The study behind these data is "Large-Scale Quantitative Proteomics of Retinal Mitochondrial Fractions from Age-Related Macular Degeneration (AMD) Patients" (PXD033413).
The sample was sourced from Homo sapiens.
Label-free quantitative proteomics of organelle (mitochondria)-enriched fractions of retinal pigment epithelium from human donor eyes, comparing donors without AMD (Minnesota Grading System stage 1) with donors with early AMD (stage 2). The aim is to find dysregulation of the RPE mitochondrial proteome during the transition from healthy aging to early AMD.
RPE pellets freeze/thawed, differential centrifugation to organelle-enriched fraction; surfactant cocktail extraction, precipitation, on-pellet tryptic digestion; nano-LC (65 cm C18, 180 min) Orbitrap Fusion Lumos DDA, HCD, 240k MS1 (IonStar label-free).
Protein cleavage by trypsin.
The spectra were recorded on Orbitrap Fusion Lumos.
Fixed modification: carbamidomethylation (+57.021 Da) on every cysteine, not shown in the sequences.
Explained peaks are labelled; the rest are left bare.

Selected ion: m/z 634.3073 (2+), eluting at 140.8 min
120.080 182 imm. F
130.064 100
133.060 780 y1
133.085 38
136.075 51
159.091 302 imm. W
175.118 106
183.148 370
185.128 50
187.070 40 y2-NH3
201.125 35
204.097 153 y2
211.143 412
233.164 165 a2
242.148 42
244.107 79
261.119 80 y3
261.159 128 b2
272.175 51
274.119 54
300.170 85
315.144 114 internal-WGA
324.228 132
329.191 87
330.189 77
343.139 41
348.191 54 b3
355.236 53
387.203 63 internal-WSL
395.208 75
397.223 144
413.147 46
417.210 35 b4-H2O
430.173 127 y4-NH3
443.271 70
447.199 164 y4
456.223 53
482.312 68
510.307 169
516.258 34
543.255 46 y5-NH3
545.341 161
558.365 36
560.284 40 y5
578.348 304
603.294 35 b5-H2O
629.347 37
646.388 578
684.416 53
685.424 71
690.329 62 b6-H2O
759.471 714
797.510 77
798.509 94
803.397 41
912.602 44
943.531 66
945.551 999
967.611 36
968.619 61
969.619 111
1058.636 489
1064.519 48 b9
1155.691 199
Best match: FLSSWSLWGAN (confidence 99%)
Modifications: none
Monoisotopic mass: 1266.6033 Da
Error: -2.6 ppm
Species: Homo sapiens
Neutral mass: 1266.600 Da
Cleavage: one end was not made by the enzyme